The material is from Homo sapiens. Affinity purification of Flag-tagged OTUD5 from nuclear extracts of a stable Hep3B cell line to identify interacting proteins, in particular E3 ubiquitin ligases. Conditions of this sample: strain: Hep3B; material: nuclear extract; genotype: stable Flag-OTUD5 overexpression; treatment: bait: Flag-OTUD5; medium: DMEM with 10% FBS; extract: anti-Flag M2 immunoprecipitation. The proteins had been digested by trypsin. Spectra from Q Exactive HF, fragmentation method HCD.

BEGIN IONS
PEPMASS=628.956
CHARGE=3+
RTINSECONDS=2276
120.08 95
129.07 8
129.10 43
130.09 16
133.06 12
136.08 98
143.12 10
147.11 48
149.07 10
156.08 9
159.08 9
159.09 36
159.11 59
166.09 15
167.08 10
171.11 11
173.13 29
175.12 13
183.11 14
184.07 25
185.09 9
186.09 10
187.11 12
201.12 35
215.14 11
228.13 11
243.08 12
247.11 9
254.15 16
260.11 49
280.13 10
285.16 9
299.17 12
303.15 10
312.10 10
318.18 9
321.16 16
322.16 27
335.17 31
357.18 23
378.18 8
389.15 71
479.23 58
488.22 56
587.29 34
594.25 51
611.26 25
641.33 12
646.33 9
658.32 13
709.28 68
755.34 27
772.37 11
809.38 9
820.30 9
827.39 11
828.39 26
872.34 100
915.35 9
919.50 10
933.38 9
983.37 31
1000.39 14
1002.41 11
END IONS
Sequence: MQEVVANLQYDDGSGMK
Estimated probability: 99%
Lower-ranked matches: none
Mods: none
Intensity explained: 58%
Cleavages seen: 13 of 16
Protein match: DNA damage-binding protein 1 (DDB1, Q16531)
Location: 1105-1121
Peak annotations: 129.10 = y1-H2O, 130.09 = y1-NH3, 136.08 = imm. Y, 143.12 = internal VA-CO, 147.11 = y1, 171.11 = internal VA, 186.09 = internal AN, 228.13 = internal NL, 243.08 = b2-NH3, 260.11 = b2, 285.16 = internal VAN, 299.17 = internal ANL, 335.17 = y3, 357.18 = internal QEV, 389.15 = b3, 479.23 = y5, 488.22 = b4, 587.29 = b5, 594.25 = y6, 658.32 = b6, 709.28 = y7, 755.34 = b7-NH3, 772.37 = b7, 872.34 = y8, 983.37 = y9-NH3, 1000.39 = y9